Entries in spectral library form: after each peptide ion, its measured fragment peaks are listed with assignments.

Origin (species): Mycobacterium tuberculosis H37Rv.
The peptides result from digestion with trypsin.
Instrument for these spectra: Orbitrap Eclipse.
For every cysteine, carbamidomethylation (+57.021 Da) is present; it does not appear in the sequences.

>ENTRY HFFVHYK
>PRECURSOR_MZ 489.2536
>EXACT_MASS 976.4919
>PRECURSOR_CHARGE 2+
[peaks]
    110.063, 7
    110.071, 100 = Imm-H
    120.081, 32 = Imm-F
    129.102, 26 = y1-H2O
    130.086, 20 = y1-NH3
    136.076, 42 = Imm-Y
    141.103, 5
    143.118, 7
    147.113, 21 = y1
    155.118, 7
    175.119, 20
    181.651, 5
    181.667, 7
    183.113, 11
    191.118, 13
    193.097, 10
    200.139, 34
    201.124, 6
    212.119, 7
    219.113, 11
    226.119, 5
    228.134, 13
    230.115, 6
    251.149, 7
    257.140, 34 = a2
    273.136, 8 = internal HY-CO
    273.180, 5
    285.135, 35 = b2
    292.166, 6 = y2-H2O
    301.130, 14 = internal HY
    304.163, 16
    310.177, 21 = y2
    334.668, 15 = b5 2+
    384.204, 18 = internal FVH
    387.270, 6
    401.987, 12
    414.195, 14 = b3-H2O
    419.995, 6
    432.204, 14 = b3
    433.206, 15
    447.237, 23 = y3
    461.258, 8
    471.251, 5
    480.737, 7 = precursor-NH3 2+
    503.278, 15 = a4
    530.269, 6
    531.273, 49 = b4
    548.232, 8
    559.268, 8
    631.260, 8
    640.336, 10 = a5
    668.327, 12 = b5
    678.342, 8
    681.358, 19
    693.372, 15 = y5
    694.354, 8
    695.265, 12
    714.379, 7
    752.394, 29
    801.376, 25
    840.444, 18 = y6
    850.393, 6
    865.377, 16
    875.460, 7
$$$$
Est. probability: 0.99